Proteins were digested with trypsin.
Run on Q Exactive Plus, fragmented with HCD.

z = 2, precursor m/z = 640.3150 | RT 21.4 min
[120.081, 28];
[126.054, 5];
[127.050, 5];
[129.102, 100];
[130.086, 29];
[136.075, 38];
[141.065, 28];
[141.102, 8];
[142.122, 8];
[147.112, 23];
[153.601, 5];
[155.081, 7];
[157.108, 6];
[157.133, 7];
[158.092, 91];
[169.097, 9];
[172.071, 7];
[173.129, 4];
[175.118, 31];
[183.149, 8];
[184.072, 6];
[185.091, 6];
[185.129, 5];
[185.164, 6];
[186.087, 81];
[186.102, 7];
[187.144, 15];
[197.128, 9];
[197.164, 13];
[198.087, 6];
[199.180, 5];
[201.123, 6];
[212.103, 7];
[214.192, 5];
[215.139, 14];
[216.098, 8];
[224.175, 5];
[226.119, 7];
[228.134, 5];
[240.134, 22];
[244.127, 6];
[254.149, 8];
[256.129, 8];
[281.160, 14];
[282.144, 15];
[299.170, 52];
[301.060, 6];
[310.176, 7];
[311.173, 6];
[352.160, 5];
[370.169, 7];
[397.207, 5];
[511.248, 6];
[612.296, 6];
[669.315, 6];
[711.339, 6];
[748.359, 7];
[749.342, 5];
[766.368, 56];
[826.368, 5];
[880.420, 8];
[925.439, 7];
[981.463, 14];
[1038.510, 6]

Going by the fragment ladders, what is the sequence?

Precursor neutral mass is 1278.615 Da (m/z 640.3150, charge state 2+).

y series from the C-terminal end, starting value H2O + H+ (19.018):
y1 147.112: +128.094 = K
y2 310.176: +163.064 = Y
y3 397.207: +87.031 = S
y4 511.248: +114.041 = N
y5 612.296: +101.048 = T
y6 669.315: +57.019 = G
y7 766.368: +97.053 = P
y8 880.420: +114.052 = N
y9 981.463: +101.043 = T
Final y -> MH+: 298.16 = residues left unassigned

b series | from N-terminus | start H+ (1.007):
b2 186.087: +185.080 = a mass that would fit A + N, or G + Q
b3 299.170: +113.083 = L/I

These steps get as far as (185.080 Da)LTNPGTNSYK, leaving the gaps open. Leu and Ile weigh the same, so both are written L.

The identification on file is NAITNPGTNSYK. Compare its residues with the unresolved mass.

- NA: calculated 185.080, observed 185.080
Its calculated mass is 1278.620 Da, and the precursor gives 1278.615.

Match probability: 0.99
Annotation:
y1-H2O: 129.102
y1-NH3: 130.086
imm. Y: 136.075
y1: 147.112
internal PG: 155.081
internal AI-CO: 157.133
a2: 158.092
internal AI: 185.129
b2: 186.087
internal IT-CO: 187.144
internal IT-H2O: 197.128
internal TN-H2O: 198.087
internal NP: 212.103
internal IT: 215.139
internal TN: 216.098
internal PGT: 256.129
b3-H2O: 281.160
b3-NH3: 282.144
b3: 299.170
y2: 310.176
internal TNPG: 370.169
y3: 397.207
y4: 511.248
y5: 612.296
y6: 669.315
y7-H2O: 748.359
y7-NH3: 749.342
y7: 766.368
y8: 880.420
y9: 981.463